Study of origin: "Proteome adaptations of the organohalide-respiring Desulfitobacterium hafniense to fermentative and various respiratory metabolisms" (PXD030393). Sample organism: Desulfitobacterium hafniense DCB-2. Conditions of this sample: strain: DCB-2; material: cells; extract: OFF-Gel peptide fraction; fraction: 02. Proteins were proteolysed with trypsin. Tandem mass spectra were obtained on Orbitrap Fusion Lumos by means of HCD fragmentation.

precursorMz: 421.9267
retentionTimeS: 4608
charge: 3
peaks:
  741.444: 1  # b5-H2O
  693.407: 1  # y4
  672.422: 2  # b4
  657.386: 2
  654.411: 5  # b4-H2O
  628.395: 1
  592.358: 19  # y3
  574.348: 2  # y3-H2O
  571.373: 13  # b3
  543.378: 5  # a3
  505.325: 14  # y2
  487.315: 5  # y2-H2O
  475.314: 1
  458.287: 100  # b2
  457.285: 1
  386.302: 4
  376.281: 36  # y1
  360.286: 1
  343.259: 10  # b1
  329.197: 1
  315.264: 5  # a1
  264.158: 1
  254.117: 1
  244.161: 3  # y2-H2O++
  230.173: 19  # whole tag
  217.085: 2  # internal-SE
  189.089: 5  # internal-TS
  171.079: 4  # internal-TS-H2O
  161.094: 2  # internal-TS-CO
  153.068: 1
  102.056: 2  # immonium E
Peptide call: [+229.1629]-IDITSEK[+229.1629]
Confidence: 0.99
Modifications: a TMT 6/10/11-plex tag on the N-terminus and a TMT 6/10/11-plex tag on K7; Formula: C50[13C]8H100N10[15N]2O18; Calculated mass: 1262.7488 Da; Precursor error: +7.5 ppm; Matched intensity: 94%; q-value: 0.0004; From protein: Putative cell wall binding repeat 2-containing protein (Dhaf_4483, B8FWI6); Position in protein: 400-406; Observed mass: 1262.758 Da